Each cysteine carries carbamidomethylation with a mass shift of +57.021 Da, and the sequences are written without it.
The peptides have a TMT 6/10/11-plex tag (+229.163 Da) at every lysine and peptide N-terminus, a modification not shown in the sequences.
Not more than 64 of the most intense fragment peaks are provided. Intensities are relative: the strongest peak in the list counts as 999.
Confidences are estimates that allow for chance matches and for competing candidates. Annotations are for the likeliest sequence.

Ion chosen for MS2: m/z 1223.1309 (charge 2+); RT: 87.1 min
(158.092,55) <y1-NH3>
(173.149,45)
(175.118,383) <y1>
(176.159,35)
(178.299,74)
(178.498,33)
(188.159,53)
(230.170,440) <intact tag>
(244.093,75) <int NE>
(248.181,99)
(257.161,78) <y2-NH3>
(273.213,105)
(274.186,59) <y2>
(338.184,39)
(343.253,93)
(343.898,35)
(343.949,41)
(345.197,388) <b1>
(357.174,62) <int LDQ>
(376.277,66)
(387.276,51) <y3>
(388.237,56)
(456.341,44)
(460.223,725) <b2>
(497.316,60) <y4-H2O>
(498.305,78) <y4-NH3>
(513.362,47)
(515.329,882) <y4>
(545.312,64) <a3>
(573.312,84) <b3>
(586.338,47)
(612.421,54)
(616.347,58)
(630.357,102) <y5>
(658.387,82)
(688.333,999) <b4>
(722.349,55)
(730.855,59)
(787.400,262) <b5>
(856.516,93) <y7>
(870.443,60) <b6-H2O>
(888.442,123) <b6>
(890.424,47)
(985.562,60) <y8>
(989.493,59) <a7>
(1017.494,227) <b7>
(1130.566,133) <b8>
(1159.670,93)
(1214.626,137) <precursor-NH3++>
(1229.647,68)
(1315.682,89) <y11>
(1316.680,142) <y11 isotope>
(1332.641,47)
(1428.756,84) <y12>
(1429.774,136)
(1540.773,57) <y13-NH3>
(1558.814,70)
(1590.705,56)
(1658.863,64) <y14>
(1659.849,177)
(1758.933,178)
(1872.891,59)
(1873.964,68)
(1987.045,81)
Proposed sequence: DDLDVTELSNEELLDQLVR
Confidence: firm, 99%
Modifications: only the fixed ones | Elemental formula: C101[13C]4H174N25[15N]O40 | Error: -0.5 ppm | Intensity explained: 73% | Bond coverage: 15 of 18 | From protein: Lamina-associated polypeptide 2, isoforms alpha/zeta (Tmpo, Q61033) | Position in protein: 107-125 | Order not shown by the fragments: S9-E11

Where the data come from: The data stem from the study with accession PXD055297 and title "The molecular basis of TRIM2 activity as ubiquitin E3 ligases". The study covers Homo sapiens and Mus musculus. Sample details: method: TMT isobaric labelling, high pH reversed-phase fractionation, nanoLC-MS/MS DDA; fraction: fraction 7. Digestion of the proteins employed trypsin. The fragmentation method was HCD.